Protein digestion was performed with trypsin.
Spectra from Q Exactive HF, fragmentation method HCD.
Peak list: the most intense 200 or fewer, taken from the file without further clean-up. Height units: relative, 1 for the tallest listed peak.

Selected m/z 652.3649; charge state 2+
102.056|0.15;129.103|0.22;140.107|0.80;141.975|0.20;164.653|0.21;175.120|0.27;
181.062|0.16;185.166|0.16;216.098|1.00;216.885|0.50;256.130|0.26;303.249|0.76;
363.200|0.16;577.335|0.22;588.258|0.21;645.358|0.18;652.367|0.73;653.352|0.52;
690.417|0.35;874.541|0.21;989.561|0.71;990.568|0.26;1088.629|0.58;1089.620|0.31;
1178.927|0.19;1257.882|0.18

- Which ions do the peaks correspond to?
  y1 at 175.120 | b2 at 216.098 | y3 at 363.200 | y5 at 577.335 | p^2 at 652.367 | y6 at 690.417 | y7 at 874.541 | y8 at 989.561 | y8 iso1 at 990.568 | y9 at 1088.629

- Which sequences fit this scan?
  SQVDK(prop)LTLTSR (strong)

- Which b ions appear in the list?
  b2.

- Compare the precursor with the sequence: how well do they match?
  The mass error is +0.7 ppm, as the calculated m/z is 652.3644.

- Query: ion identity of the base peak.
  The signal at m/z 216.098 is annotated b2: the first 2 residues (SQ), charge 1+.